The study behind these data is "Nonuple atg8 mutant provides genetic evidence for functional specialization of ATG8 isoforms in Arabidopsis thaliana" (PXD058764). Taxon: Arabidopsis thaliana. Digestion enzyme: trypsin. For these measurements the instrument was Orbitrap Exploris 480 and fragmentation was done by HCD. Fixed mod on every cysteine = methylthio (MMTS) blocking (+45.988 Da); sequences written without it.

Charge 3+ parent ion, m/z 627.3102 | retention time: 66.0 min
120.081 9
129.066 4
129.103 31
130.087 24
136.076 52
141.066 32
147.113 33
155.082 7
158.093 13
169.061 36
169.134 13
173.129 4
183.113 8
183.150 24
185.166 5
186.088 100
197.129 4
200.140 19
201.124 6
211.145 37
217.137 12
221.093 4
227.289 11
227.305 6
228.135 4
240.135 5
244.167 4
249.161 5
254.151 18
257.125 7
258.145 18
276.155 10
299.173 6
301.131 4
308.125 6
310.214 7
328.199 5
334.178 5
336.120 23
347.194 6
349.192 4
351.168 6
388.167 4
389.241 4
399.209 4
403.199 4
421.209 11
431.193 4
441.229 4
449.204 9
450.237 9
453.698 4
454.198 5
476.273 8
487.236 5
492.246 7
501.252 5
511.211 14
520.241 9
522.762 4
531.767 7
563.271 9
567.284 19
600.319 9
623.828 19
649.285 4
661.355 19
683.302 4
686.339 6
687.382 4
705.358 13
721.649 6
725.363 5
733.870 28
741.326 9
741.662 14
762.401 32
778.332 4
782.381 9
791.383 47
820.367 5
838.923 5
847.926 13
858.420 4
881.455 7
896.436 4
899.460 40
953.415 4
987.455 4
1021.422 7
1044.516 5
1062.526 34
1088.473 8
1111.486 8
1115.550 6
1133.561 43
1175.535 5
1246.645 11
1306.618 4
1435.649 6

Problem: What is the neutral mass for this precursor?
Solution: The expression (m/z − 1.00728) × 3 evaluates to 1878.909 Da.

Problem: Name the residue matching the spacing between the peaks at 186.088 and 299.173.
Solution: For a gap of 113.085, the match is leucine or isoleucine (L/I), with residue mass 113.084.

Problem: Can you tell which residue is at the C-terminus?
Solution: Lysine (K).

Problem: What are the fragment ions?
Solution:
| m/z | ion |
|---|---|
| 129.10 | y1-H2O |
| 130.09 | y1-NH3 |
| 136.08 | Y immonium |
| 147.11 | y1 |
| 158.09 | a2 |
| 169.06 | b2-NH3 |
| 173.13 | int SL-CO |
| 183.11 | int SL-H2O |
| 186.09 | b2 |
| 200.14 | int NL-CO |
| 201.12 | int SL |
| 221.09 | int GY |
| 228.14 | int NL |
| 258.15 | y2-H2O |
| 276.16 | y2 |
| 299.17 | b3 |
| 301.13 | int YH |
| 334.18 | int GYL |
| 336.12 | int N(+0.98)GY |
| 389.24 | y3 |
| 441.23 | y8-H2O(2+) |
| 449.20 | int LN(+0.98)GY |
| 450.24 | y8(2+) |
| 454.20 | b5-NH3 |
| 476.27 | y4 |
| 522.76 | y9-H2O(2+) |
| 531.77 | y9(2+) |
| 567.28 | y10(2+) |
| 623.83 | y11(2+) |
| 661.36 | y6 |
| 705.36 | y12(2+) |
| 725.36 | y13-NH3(2+) |
| 733.87 | y13(2+) |
| 762.40 | y7 |
| 782.38 | y14-H2O(2+) |
| 791.38 | y14(2+) |
| 838.92 | y15-H2O(2+) |
| 847.93 | y15(2+) |
| 881.46 | y8-H2O |
| 896.44 | y16-NH3(2+) |
| 899.46 | y8 |
| 1044.52 | y9-H2O |
| 1062.53 | y9 |
| 1115.55 | y10-H2O |
| 1133.56 | y10 |
| 1246.65 | y11 |

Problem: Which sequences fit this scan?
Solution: ANLN(+0.98)GYLAYHTGQSLEK - very high, 99%

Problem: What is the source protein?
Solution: ATP-dependent Clp protease proteolytic subunit 5, chloroplastic (CLPP5, Q9S834), residues 243 to 259 (not unique: other genes encoding it, 1).

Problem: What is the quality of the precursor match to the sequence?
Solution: Theoretical m/z 627.3110; mass error -1.3 ppm.

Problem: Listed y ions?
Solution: y1, y2, y3, y4, y6, y7, y8, y9, y10, y11, y12, y13, y14 and y15.

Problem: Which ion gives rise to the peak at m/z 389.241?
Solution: The peak at m/z 389.241 is the ion y3, which here means the last 3 residues (LEK), charge 1+.